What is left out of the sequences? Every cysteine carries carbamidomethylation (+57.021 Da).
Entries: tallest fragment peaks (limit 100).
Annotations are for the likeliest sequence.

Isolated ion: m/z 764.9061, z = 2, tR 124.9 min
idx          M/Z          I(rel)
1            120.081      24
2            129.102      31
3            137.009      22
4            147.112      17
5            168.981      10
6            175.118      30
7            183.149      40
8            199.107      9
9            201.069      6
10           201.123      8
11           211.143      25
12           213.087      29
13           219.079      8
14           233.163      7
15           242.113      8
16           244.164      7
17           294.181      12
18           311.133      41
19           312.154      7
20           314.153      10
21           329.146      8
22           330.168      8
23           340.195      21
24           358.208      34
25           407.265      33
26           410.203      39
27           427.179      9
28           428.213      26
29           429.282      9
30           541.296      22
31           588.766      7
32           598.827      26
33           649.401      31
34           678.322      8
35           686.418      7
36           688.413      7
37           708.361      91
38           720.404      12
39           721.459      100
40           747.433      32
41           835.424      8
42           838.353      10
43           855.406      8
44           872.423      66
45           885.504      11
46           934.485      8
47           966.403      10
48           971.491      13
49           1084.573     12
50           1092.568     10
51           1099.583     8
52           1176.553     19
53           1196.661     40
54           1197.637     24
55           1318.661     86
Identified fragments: 175.12 [y1 +R], 720.40 [y6], 835.42 [y7 +D], 1092.57 [y10 +SAV], 1318.66 [y12 +PE], 708.36 [y13++ +P], 211.14 [b2 +IP], 358.21 [y3-NH3], 183.15 [a2]
Best match: IPPESAVDTMLTVR
Confidence: 99%
Runners-up: nothing close
Mass error: +0.6 ppm
Intensity explained: 28%
Backbone bonds with an ion: 6 of 13
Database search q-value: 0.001
Precursor neutral mass: 1527.798 Da

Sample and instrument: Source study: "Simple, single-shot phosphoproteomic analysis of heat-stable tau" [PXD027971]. The study's record names Macaca mulatta and Rattus norvegicus. Enzyme used for proteolysis: trypsin. Which instrument? Q Exactive.